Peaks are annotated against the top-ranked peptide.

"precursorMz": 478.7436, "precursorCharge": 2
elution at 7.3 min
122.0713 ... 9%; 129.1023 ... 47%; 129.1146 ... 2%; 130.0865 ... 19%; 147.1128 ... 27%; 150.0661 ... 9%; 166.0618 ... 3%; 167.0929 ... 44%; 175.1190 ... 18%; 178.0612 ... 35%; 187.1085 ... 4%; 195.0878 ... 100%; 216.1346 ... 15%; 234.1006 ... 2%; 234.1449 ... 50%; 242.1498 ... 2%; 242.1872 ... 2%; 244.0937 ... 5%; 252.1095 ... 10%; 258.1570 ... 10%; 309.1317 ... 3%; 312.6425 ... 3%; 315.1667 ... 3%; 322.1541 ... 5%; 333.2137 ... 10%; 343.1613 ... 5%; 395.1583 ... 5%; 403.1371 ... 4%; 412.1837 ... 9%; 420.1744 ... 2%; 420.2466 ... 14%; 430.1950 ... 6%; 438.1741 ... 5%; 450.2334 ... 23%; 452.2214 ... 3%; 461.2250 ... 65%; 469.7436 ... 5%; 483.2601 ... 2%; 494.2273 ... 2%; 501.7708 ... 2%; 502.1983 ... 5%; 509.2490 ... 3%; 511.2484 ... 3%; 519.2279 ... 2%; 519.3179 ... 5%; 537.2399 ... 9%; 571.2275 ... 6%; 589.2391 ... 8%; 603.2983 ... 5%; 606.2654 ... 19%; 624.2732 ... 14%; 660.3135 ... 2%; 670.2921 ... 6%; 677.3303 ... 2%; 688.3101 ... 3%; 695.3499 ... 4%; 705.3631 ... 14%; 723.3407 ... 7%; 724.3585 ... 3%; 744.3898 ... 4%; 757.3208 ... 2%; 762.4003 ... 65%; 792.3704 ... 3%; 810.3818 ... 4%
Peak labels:
  147.1128 y1
  234.1449 y2
  333.2137 y3
  420.2466 y4
  519.3179 y5
  762.4003 y8
  450.2334 y9++
  195.0878 b2
  252.1095 b3
  309.1317 b4
  438.1741 b5
  537.2399 b6
  624.2732 b7
  312.6425 b7++
  723.3407 b8
  810.3818 b9
  129.1023 y1-H2O
  130.0865 y1-NH3
  216.1346 y2-H2O
  744.3898 y8-H2O
  234.1006 b3-H2O
  519.2279 b6-H2O
  606.2654 b7-H2O
  792.3704 b9-H2O
  167.0929 a2
  509.2490 a6
  695.3499 a8
  469.7436 prec-H2O++
  187.1085 int(VS)
  244.0937 int(GGE)
  343.1613 int(GGEV)
Potential peptides: {"GHGGEVSVSK": "99%"}
Modified residues: none | Theoretical neutral mass: 955.4723 Da | Observed mass: 955.473 Da

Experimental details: Experimental condition: strain: H9c2. Digestion protease: trypsin. Fragmented using HCD.